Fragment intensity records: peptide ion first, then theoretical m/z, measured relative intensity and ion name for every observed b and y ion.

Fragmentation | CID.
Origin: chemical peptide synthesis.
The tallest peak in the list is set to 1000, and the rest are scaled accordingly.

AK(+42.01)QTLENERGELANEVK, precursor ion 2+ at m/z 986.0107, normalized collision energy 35
1) 370.208	120 = b3
2) 375.224	30 = y3
3) 430.230	20 = y8^2+
4) 471.256	90 = b4
5) 478.738	20 = b8^2+
6) 489.267	220 = y4
7) 508.280	60 = y9^2+
8) 560.304	290 = y5
9) 572.801	20 = y10^2+
10) 584.340	80 = b5
11) 585.299	50 = b10^2+
12) 629.823	40 = y11^2+
13) 649.820	140 = b11^2+
14) 673.388	410 = y6
15) 694.344	50 = y12^2+
16) 706.362	120 = b12^2+
17) 713.383	160 = b6
18) 741.881	110 = b13^2+
19) 750.886	90 = y13^2+
20) 798.902	230 = b14^2+
21) 801.410	80 = y14^2+
22) 802.430	110 = y7
23) 827.426	90 = b7
24) 859.452	330 = y8
25) 863.424	870 = b15^2+
26) 865.439	270 = y15^2+
27) 912.958	160 = b16^2+
28) 950.492	250 = y16^2+
29) 956.468	290 = b8
30) 1015.553	280 = y9
31) 1112.569	430 = b9
32) 1144.596	130 = y10
33) 1169.591	120 = b10
34) 1258.639	560 = y11
35) 1298.634	1000 = b11
36) 1387.681	420 = y12
37) 1411.718	840 = b12
38) 1482.755	920 = b13
39) 1500.765	170 = y13
40) 1596.798	370 = b14
41) 1601.813	200 = y14
42) 1725.840	760 = b15
43) 1729.871	120 = y15
44) 1824.909	390 = b16

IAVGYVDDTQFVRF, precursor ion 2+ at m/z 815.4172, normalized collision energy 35
1) 284.197	30 = b3
2) 322.187	490 = y2
3) 341.218	50 = b4
4) 421.256	110 = y3
5) 456.732	20 = y7^2+
6) 504.282	200 = b5
7) 514.246	20 = y8^2+
8) 563.780	10 = y9^2+
9) 568.324	360 = y4
10) 603.350	210 = b6
11) 645.312	80 = y10^2+
12) 673.822	50 = y11^2+
13) 696.383	160 = y5
14) 718.377	130 = b7
15) 723.357	790 = y12^2+
16) 732.878	1000 = b13^2+
17) 758.875	140 = y13^2+
18) 797.430	490 = y6
19) 833.404	70 = b8
20) 912.457	210 = y7
21) 934.452	70 = b9
22) 1027.484	620 = y8
23) 1062.510	190 = b10
24) 1126.553	570 = y9
25) 1209.579	150 = b11
26) 1289.616	110 = y10
27) 1308.647	470 = b12
28) 1346.638	280 = y11
29) 1445.706	40 = y12

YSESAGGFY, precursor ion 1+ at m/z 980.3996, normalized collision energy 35
1) 329.150	41 = y2
2) 380.145	31 = b3
3) 386.171	10 = y3
4) 443.193	62 = y4
5) 467.177	62 = b4
6) 514.230	113 = y5
7) 538.214	113 = b5
8) 595.236	124 = b6
9) 601.262	196 = y6
10) 652.257	186 = b7
11) 730.304	113 = y7
12) 799.326	1000 = b8
13) 817.336	134 = y8

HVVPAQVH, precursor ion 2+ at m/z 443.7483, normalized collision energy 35
1) 156.077	240 = y1
2) 217.132	20 = b4^2+
3) 227.624	20 = y4^2+
4) 237.135	570 = b2
5) 255.145	80 = y2
6) 276.150	10 = y5^2+
7) 316.679	60 = b6^2+
8) 325.685	20 = y6^2+
9) 336.203	220 = b3
10) 366.214	450 = b7^2+
11) 375.219	40 = y7^2+
12) 383.204	60 = y3
13) 433.256	90 = b4
14) 454.241	20 = y4
15) 504.293	40 = b5
16) 551.294	460 = y5
17) 632.352	190 = b6
18) 650.362	1000 = y6
19) 731.420	410 = b7
20) 749.430	170 = y7

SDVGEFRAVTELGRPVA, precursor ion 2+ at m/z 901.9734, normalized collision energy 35
1) 612.383	70 = y6
2) 658.378	220 = y12^2+
3) 741.425	10 = y7
4) 759.389	110 = b14^2+
5) 791.368	10 = b7
6) 800.944	1000 = y15^2+
7) 842.473	30 = y8
8) 857.450	30 = b16^2+
9) 941.541	20 = y9
10) 961.474	10 = b9
11) 1012.579	50 = y10
12) 1191.564	60 = b11
13) 1304.648	10 = b12

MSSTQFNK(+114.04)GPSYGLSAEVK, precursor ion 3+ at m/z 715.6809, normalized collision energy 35
1) 219.080	30 = b2
2) 246.181	80 = y2
3) 375.224	40 = y3
4) 407.159	30 = b4
5) 433.735	20 = y8^2+
6) 446.261	80 = y4
7) 477.251	30 = y9^2+
8) 519.737	30 = b8^2+
9) 525.777	350 = y10^2+
10) 533.293	190 = y5
11) 535.218	120 = b5
12) 548.248	50 = b9^2+
13) 554.288	310 = y11^2+
14) 596.774	30 = b10^2+
15) 640.290	40 = b11^2+
16) 646.377	280 = y6
17) 675.357	300 = y12^2+
18) 682.286	120 = b6
19) 703.398	1000 = y7
20) 732.378	260 = y13^2+
21) 750.333	90 = b13^2+
22) 796.329	110 = b7
23) 805.912	680 = y14^2+
24) 806.875	160 = b14^2+
25) 850.391	20 = b15^2+
26) 866.462	260 = y8
27) 869.942	130 = y15^2+
28) 885.909	30 = b16^2+
29) 920.465	220 = y16^2+
30) 950.431	120 = b17^2+
31) 953.494	110 = y9
32) 963.981	790 = y17^2+
33) 999.965	60 = b18^2+
34) 1007.497	540 = y18^2+
35) 1038.467	160 = b8
36) 1050.547	220 = y10
37) 1095.489	180 = b9
38) 1107.568	220 = y11

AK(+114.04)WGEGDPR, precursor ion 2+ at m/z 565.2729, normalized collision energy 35
1) 175.119	50 = y1
2) 272.172	1000 = y2
3) 314.182	90 = b2
4) 444.220	40 = y4
5) 500.262	110 = b3
6) 529.754	20 = y8^2+
7) 557.283	30 = b4
8) 573.263	10 = y5
9) 630.284	130 = y6
10) 686.326	50 = b5
11) 743.347	10 = b6
12) 816.363	320 = y7
13) 858.374	1000 = b7

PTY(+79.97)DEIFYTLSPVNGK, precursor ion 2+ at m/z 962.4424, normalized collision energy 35
1) 318.177	70 = y3
2) 417.246	10 = y4
3) 442.137	100 = b3
4) 514.298	610 = y5
5) 557.164	310 = b4
6) 601.330	690 = y6
7) 684.364	60 = y12^2+
8) 686.207	310 = b5
9) 714.414	280 = y7
10) 799.291	520 = b6
11) 815.462	790 = y8
12) 863.392	40 = y14^2+
13) 913.916	60 = y15^2+
14) 946.359	360 = b7
15) 978.525	600 = y9
16) 1109.423	360 = b8
17) 1125.594	1000 = y10
18) 1210.470	130 = b9
19) 1238.678	200 = y11
20) 1323.554	110 = b10
21) 1367.721	170 = y12
22) 1410.587	180 = b11
23) 1482.747	30 = y13
24) 1507.639	10 = b12
25) 1606.708	50 = b13
26) 1720.751	30 = b14
27) 1725.777	40 = y14
28) 1777.772	20 = b15

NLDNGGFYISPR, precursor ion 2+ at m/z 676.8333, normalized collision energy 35
1) 228.134	120 = b2
2) 272.172	190 = y2
3) 343.161	50 = b3
4) 359.204	1000 = y3
5) 457.204	70 = b4
6) 472.288	270 = y4
7) 514.226	120 = b5
8) 563.270	40 = y10^2+
9) 571.247	30 = b6
10) 619.812	50 = y11^2+
11) 635.351	470 = y5
12) 718.315	90 = b7
13) 782.420	130 = y6
14) 839.441	180 = y7
15) 881.379	70 = b8
16) 896.462	270 = y8
17) 994.463	370 = b9
18) 1010.505	260 = y9
19) 1081.495	100 = b10
20) 1125.532	540 = y10

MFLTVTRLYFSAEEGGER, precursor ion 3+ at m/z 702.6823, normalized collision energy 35
1) 274.127	32 = y5^2+
2) 279.116	113 = b2
3) 304.162	32 = y2
4) 338.648	32 = y6^2+
5) 361.183	65 = y3
6) 374.167	32 = y7^2+
7) 392.200	97 = b3
8) 418.204	419 = y4
9) 425.236	81 = b7^2+
10) 481.778	145 = b8^2+
11) 491.217	177 = y9^2+
12) 493.248	81 = b4
13) 547.247	355 = y5
14) 563.310	258 = b9^2+
15) 572.749	145 = y10^2+
16) 592.316	81 = b5
17) 629.291	145 = y11^2+
18) 636.844	177 = b10^2+
19) 676.290	677 = y6
20) 680.360	177 = b11^2+
21) 693.364	242 = b6
22) 707.341	65 = y12^2+
23) 715.879	129 = b12^2+
24) 747.327	290 = y7
25) 757.865	387 = y13^2+
26) 780.400	226 = b13^2+
27) 807.400	258 = y14^2+
28) 834.359	419 = y8
29) 844.921	161 = b14^2+
30) 849.465	129 = b7
31) 857.923	726 = y15^2+
32) 873.432	97 = b15^2+
33) 901.943	48 = b16^2+
34) 914.465	1000 = y16^2+
35) 962.549	210 = b8
36) 966.464	81 = b17^2+
37) 981.427	419 = y9
38) 988.000	145 = y17^2+
39) 1125.613	194 = b9
40) 1144.491	81 = y10
41) 1257.575	32 = y11
42) 1272.681	81 = b10
43) 1359.713	16 = b11

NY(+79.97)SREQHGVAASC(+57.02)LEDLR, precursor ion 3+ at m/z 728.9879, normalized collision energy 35
1) 288.203	310 = y2
2) 301.110	10 = b4^2+
3) 358.080	50 = b2
4) 403.230	30 = y3
5) 429.661	20 = b6^2+
6) 445.112	50 = b3
7) 446.713	20 = y7^2+
8) 482.232	20 = y8^2+
9) 498.190	130 = b7^2+
10) 517.750	90 = y9^2+
11) 526.701	320 = b8^2+
12) 532.273	50 = y4
13) 567.285	80 = y10^2+
14) 576.235	430 = b9^2+
15) 595.795	30 = y11^2+
16) 601.213	60 = b4
17) 611.754	380 = b10^2+
18) 645.357	90 = y5
19) 647.272	230 = b11^2+
20) 664.325	140 = y12^2+
21) 690.788	140 = b12^2+
22) 770.804	80 = b13^2+
23) 792.875	40 = y14^2+
24) 805.387	100 = y6
25) 827.346	80 = b14^2+
26) 858.314	120 = b6
27) 870.926	90 = y15^2+
28) 891.867	80 = b15^2+
29) 892.419	280 = y7
30) 914.442	170 = y16^2+
31) 949.380	1000 = b16^2+
32) 963.456	240 = y8
33) 995.373	80 = b7
34) 1005.922	60 = b17^2+
35) 1034.494	420 = y9
36) 1035.957	120 = y17^2+
37) 1052.395	20 = b8
38) 1133.562	70 = y10
39) 1151.463	50 = b9
40) 1190.583	130 = y11
41) 1222.500	20 = b10
42) 1293.537	20 = b11

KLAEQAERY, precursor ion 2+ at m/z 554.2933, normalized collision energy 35
1) 242.186	70 = b2
2) 313.223	40 = b3
3) 321.184	30 = b6^2+
4) 338.182	150 = y2
5) 442.266	80 = b4
6) 463.756	340 = b8^2+
7) 467.225	90 = y3
8) 490.246	20 = y8^2+
9) 538.262	200 = y4
10) 570.325	20 = b5
11) 641.362	30 = b6
12) 666.321	360 = y5
13) 770.404	80 = b7
14) 795.363	280 = y6
15) 866.400	1000 = y7
16) 979.484	600 = y8

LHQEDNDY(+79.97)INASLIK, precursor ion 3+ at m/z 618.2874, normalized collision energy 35
1) 187.144	30 = y3^2+
2) 230.660	20 = y4^2+
3) 251.150	10 = b2
4) 260.197	80 = y2
5) 312.143	20 = b5^2+
6) 323.200	40 = y6^2+
7) 369.164	40 = b6^2+
8) 373.281	100 = y3
9) 379.209	70 = b3
10) 379.742	150 = y7^2+
11) 426.678	110 = b7^2+
12) 460.313	270 = y4
13) 501.257	130 = y8^2+
14) 508.251	60 = b4
15) 531.350	490 = y5
16) 548.193	680 = b8^2+
17) 558.770	190 = y9^2+
18) 604.735	350 = b9^2+
19) 623.278	30 = b5
20) 645.393	1000 = y6
21) 661.756	220 = b10^2+
22) 673.305	100 = y11^2+
23) 697.275	190 = b11^2+
24) 737.321	180 = b6
25) 740.791	210 = b12^2+
26) 758.477	590 = y7
27) 797.333	180 = b13^2+
28) 801.856	100 = y13^2+
29) 852.348	170 = b7
30) 853.875	440 = b14^2+
31) 870.385	20 = y14^2+
32) 1001.507	170 = y8
33) 1095.378	450 = b8
34) 1116.534	30 = y9
35) 1208.462	30 = b9

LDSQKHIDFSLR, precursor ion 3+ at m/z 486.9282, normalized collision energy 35
1) 175.119	31 = y1
2) 229.118	204 = b2
3) 288.203	31 = y2
4) 316.150	20 = b3
5) 355.185	122 = b6^2+
6) 375.235	163 = y3
7) 411.727	1000 = b7^2+
8) 444.209	265 = b4
9) 469.241	92 = b8^2+
10) 508.288	112 = y8^2+
11) 522.303	510 = y4
12) 542.775	10 = b9^2+
13) 572.304	102 = b5
14) 586.291	20 = b10^2+
15) 615.833	888 = y10^2+
16) 637.330	653 = y5
17) 642.833	20 = b11^2+
18) 673.347	796 = y11^2+
19) 709.363	112 = b6
20) 750.414	184 = y6
21) 887.473	204 = y7
22) 1015.568	20 = y8